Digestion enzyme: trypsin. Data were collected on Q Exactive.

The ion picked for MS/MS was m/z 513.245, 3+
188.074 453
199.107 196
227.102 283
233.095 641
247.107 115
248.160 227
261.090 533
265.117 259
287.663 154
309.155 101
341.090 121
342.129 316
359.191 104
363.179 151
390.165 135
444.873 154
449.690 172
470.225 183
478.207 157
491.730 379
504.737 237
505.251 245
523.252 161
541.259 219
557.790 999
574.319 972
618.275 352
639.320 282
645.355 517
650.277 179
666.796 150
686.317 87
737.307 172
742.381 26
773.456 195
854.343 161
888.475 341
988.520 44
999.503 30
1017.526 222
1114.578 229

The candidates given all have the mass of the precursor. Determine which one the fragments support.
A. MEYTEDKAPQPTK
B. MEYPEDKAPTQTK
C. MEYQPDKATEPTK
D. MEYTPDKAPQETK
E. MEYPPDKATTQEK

Option B.

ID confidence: very strong, 99%
Assignments: 248.160 [y2 +TK], 574.319 [y5 +PTQ], 287.663 [y5^2+], 645.355 [y6 +A], 773.456 [y7 +K], 888.475 [y8 +D], 1017.526 [y9 +E], 1114.578 [y10 +P], 557.790 [y10^2+], 639.320 [y11^2+ +Y], 261.090 [b2 +ME], 359.191 [y3-NH3], 999.503 [y9-H2O], 233.095 [a2], 199.107 [int(PT)], 227.102 [int(PE)], 342.129 [int(PED)], 390.165 [int(EYP)], 470.225 [int(PEDK)], 541.259 [int(PEDKA)]